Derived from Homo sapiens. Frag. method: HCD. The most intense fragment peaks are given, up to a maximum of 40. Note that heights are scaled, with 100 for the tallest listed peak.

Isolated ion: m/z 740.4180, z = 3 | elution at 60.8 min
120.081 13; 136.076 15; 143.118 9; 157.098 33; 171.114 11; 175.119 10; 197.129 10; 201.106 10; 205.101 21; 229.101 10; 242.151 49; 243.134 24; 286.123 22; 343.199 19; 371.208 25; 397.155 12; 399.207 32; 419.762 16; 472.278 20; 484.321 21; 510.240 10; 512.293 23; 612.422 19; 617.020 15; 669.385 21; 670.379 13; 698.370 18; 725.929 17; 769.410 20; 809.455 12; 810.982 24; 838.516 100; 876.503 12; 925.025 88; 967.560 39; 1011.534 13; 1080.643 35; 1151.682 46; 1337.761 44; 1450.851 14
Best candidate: AGLEPMGLLWALEPEKPLVR - firm
Calculated monoisotopic mass: 2218.2184 Da
Precursor mass error: +6.2 ppm
Explained intensity: 76%
Precursor neutral mass: 2218.232 Da
Peak labels: 175.119: y1, 484.321: y4, 612.422: y5, 838.516: y7, 419.762: y7++, 967.560: y8, 1080.643: y9, 1151.682: y10, 1337.761: y11, 669.385: y11++, 1450.851: y12, 725.929: y12++, 810.982: y14++, 876.503: y15++, 925.025: y16++, 242.151: b3, 143.118: int. GL-CO, 171.114: int. GL, 201.106: int. PM-CO, 229.101: int. PM, 243.134: int. LE, 286.123: int. PMG, 371.208: int. LWA, 399.207: int. PMGL, 512.293: int. PMGLL, 698.370: int. PMGLLW